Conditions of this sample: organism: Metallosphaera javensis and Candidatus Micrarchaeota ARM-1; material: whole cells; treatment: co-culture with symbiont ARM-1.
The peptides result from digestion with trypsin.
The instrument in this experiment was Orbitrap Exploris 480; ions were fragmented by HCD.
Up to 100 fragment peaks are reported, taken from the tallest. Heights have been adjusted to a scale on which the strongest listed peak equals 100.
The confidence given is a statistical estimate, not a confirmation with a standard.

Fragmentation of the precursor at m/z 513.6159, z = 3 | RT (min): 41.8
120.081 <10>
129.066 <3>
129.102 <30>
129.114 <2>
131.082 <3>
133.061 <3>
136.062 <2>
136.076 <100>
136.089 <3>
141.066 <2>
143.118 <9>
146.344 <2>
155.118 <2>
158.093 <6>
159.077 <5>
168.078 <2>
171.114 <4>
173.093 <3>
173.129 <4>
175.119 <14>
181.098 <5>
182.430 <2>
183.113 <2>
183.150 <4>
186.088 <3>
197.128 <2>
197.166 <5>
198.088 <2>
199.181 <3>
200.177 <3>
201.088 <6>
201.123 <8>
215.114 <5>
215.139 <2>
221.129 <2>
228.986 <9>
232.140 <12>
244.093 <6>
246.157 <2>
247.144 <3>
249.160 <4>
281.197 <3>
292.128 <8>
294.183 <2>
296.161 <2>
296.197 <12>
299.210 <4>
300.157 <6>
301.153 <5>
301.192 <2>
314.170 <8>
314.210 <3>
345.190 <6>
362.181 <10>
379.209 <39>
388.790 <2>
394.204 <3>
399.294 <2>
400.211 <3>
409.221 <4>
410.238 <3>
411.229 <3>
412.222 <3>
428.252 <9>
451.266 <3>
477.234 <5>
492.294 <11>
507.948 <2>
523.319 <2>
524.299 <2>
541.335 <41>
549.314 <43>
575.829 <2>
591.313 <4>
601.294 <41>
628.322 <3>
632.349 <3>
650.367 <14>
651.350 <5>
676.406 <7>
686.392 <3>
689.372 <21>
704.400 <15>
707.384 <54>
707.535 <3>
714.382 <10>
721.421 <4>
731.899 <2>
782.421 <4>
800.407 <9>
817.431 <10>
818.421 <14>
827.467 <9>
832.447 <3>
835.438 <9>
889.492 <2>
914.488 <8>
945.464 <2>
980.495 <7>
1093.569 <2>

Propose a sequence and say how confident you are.
KVAEIYQGTGIFGR
Confidence in the match: confident

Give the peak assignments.
120.081 → Imm-F
129.114 → Imm-R
131.082 → internal GT-CO
136.076 → Imm-Y
141.066 → internal GT-H2O
143.118 → internal VA-CO
158.093 → y1-NH3
159.077 → internal GT
171.114 → internal VA
173.093 → internal AE-CO
175.119 → y1
186.088 → internal QG
200.177 → a2
201.088 → internal AE
215.114 → y2-NH3
232.140 → y2
281.197 → b3-H2O
292.128 → internal YQ
296.161 → internal AEI-H2O
299.210 → b3
300.157 → internal VAE
314.170 → internal AEI
345.190 → y7-H2O²⁺
362.181 → y3-NH3
379.209 → y3
409.221 → y8-H2O²⁺
410.238 → b4-H2O
411.229 → b4-NH3
428.252 → b4
477.234 → internal AEIY
492.294 → y4
507.948 → prec-NH3³⁺
523.319 → b5-H2O
524.299 → b5-NH3
541.335 → b5
549.314 → y5
632.349 → y6-H2O
650.367 → y6
676.406 → a6
686.392 → b6-H2O
689.372 → y7-H2O
704.400 → b6
707.384 → y7
817.431 → y8-H2O
818.421 → y8-NH3
832.447 → b7
835.438 → y8
889.492 → b8
980.495 → y9-H2O
1093.569 → y10-H2O

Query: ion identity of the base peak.
At m/z 136.076 the ion is Imm-Y, which denotes the immonium ion of tyrosine.

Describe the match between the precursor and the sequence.
Error in ppm: +0.4 (calculated m/z 513.6157).